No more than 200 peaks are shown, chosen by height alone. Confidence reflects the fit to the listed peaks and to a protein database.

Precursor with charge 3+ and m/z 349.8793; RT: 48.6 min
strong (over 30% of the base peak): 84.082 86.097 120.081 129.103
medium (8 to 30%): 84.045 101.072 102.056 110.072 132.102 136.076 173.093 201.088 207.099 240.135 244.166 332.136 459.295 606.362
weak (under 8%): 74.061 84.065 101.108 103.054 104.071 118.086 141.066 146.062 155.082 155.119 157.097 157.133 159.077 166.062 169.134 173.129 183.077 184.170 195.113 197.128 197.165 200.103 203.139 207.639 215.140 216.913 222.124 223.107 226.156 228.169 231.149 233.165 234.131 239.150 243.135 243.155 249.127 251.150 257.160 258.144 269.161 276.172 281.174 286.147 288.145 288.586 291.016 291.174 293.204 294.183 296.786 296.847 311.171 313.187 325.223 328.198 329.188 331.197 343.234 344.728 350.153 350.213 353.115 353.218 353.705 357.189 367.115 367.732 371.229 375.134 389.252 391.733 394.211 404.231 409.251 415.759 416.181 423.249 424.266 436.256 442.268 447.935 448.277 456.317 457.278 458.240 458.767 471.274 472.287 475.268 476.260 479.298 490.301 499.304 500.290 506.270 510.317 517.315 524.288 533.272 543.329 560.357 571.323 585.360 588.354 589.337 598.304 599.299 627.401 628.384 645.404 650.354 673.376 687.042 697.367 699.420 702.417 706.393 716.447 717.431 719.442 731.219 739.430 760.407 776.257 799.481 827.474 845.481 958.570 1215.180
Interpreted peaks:
132.102: y1 +L
203.139: y2 +A
331.197: y3 +Q
459.295: y4 +K
606.362: y5 +F
719.442: y6 +L
201.088: b2 +AE
329.188: b3 +K
442.268: b4 +L
589.337: b5 +F
717.431: b6 +K
845.481: b7 +Q
423.249: b7^2
458.767: b8^2 +A
313.187: y3-18
702.417: y6-17
415.759: y7-17^2
958.570: y8-18
183.077: b2-18
311.171: b3-18
571.323: b5-18
699.420: b6-18
827.474: b7-18
173.093: a2
328.198: internal-KQA
353.218: internal-EKL-18
371.229: internal-EKL
404.231: internal-FKQ
475.268: internal-FKQA
517.315: internal-LFKQ
84.045: immonium E-18
84.082: immonium K-17
86.097: immonium L/I
101.072: immonium Q
101.108: immonium K
102.056: immonium E
120.081: immonium F
Peptide call: AEKLFKQAL
Est. probability: 0.99
Not ruled out: none close
Mods: none | Formula: C49H82N12O13 | Explained intensity: 48% | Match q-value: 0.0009 | Measured neutral mass: 1046.616 Da | Residues the ladder does not order: A1-E2

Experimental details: This one is from Homo sapiens. Recorded for this sample: extract: MHC class I immunoprecipitated peptides. No protease was added before measurement. Tandem mass spectra were obtained on orbitrap.